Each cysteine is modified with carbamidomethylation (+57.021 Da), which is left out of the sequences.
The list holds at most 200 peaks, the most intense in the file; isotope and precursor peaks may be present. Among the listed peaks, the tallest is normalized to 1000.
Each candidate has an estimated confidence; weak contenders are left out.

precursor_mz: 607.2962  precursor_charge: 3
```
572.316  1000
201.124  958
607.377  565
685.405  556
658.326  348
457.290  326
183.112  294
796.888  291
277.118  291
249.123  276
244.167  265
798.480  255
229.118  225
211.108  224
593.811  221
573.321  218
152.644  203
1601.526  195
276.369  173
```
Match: EVFEEGSDELLN(+0.98)GRPK (0.99)
Calculated monoisotopic mass: 1818.8636 Da
Mass error: +1.8 ppm
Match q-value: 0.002
From protein: Uncharacterized protein (BV898_03536, A0A1W0X552)
Location: 80-95
Organism: Hypsibius exemplaris
Observed mass: 1818.867 Da
Residues whose order the peaks leave open: E1-V2, F3-E4, G6-E9, G13-R14, P15-K16
Peak assignments: a2 (201.124); b2-H2O (211.108); b2 (229.118); y2 (244.167); FE-CO internal (249.123); FE internal (277.118); y4 (457.290); y5 (572.316); y5+i (573.321); y11^2 (593.811); y12^2 (658.326); y6 (685.405); y7 (798.480)

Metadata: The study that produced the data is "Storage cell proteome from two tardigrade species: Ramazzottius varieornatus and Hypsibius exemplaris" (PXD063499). Species listed for the study: Ramazzottius varieornatus and Hypsibius exemplaris. The proteins were cleaved with trypsin. These are HCD spectra acquired on Orbitrap Exploris 480.